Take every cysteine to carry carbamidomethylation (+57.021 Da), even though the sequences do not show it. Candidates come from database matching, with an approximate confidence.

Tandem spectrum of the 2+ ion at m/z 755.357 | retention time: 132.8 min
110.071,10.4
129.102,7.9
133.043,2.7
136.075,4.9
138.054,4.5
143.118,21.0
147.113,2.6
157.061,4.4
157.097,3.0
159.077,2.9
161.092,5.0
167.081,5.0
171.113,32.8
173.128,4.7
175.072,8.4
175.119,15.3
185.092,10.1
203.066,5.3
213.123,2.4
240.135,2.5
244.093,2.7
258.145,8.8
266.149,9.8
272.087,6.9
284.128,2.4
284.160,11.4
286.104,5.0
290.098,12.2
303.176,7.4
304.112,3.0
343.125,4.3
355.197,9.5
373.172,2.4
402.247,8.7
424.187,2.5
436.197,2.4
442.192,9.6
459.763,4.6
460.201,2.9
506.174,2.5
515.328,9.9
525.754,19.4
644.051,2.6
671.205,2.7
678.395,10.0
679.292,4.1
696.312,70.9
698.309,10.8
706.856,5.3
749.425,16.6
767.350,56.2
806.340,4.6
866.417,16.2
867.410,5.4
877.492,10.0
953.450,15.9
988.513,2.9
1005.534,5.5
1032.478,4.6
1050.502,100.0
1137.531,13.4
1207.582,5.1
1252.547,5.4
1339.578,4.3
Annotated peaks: [(133.04, "imm. C(cam)"), (136.08, "imm. Y"), (143.12, "a2+"), (157.10, "int SP-CO"), (159.08, "int AS"), (167.08, "int SP-H2O"), (171.11, "b2+"), (175.07, "int SN[+0.9840]-CO"), (175.12, "y1+"), (185.09, "int SP"), (203.07, "int SN[+0.9840]"), (240.14, "b3-H2O+"), (258.15, "b3+"), (266.15, "int PSV-H2O"), (272.09, "int SN[+0.9840]S-H2O"), (284.16, "int PSV"), (290.10, "int SN[+0.9840]S"), (355.20, "int PSVA"), (373.17, "b4+"), (436.20, "y3+"), (442.19, "b5-H2O+"), (460.20, "b5+"), (525.75, "y9++"), (679.29, "y5-NH3+"), (696.31, "y5+"), (767.35, "y6+"), (866.42, "y7+"), (953.45, "y8+"), (1050.50, "y9+"), (1137.53, "y10+")]
Likeliest peptide: VASN[+0.9840]SPSVAPYCTR, 99%
PTMs: deamidation on N4
Formula: C63H100N18O23S
Monoisotopic mass: 1508.6929 Da
Backbone bonds with an ion: 10 of 13
Protein: Tektin-3 (TEKT3, Q9BXF9)
Species: Homo sapiens
Measured neutral mass: 1508.699 Da
Residues the ladder does not order: V1-A2, P10-Y11, C12-T13

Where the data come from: The sample derives from Homo sapiens. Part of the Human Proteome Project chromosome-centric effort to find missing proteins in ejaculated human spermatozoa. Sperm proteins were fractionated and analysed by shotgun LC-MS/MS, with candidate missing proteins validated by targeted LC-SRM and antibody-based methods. The protein sample was treated with trypsin for digestion. Fragmentation type: HCD.